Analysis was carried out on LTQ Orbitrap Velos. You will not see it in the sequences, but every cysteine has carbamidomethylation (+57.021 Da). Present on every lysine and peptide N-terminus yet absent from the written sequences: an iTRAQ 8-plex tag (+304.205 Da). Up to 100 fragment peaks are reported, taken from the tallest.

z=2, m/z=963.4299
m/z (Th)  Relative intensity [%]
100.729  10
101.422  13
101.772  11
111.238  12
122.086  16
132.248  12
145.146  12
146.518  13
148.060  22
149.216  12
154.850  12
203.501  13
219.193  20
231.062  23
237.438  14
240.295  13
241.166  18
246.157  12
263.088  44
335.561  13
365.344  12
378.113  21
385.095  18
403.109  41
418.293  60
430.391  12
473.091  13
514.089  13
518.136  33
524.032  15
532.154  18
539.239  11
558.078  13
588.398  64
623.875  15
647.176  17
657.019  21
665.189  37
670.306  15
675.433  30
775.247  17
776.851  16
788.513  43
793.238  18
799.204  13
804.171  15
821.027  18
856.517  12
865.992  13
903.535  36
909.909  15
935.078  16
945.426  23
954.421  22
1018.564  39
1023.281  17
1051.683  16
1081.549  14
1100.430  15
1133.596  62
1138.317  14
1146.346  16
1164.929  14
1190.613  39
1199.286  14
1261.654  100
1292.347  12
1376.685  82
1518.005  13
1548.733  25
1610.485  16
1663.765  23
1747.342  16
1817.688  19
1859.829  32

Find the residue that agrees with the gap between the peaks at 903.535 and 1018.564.
Observed 115.029, residue mass 115.027, matched to aspartate (D).

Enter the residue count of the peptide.
It has 16 residues.

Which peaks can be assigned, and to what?
148.06 y1
231.06 int DD
263.09 y2
378.11 y3
403.11 int DDDG
418.29 b1
532.15 y5-H2O
588.40 b3
647.18 y6-H2O
665.19 y6
675.43 b4
775.25 y8-H2O
788.51 b5
793.24 y8
903.54 b6
954.42 p-H2O 2+
1018.56 b7
1023.28 y10
1133.60 b8
1138.32 y11
1190.61 b9
1261.65 b10
1376.69 b11
1548.73 b13
1663.77 b14

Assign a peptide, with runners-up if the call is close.
LGLSIDDDGADGDDDE, probable, 90%

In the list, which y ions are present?
y1, y2, y3, y6, y8, y10 and y11.

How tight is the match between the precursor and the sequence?
The m/z should be 963.4237 in theory, so the error is +6.4 ppm.

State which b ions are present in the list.
b1, b3, b4, b5, b6, b7, b8, b9, b10, b11, b13 and b14.

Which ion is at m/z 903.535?
The peak at m/z 903.535 is the ion b6, which here means the first 6 residues (LGLSID), charge 1+.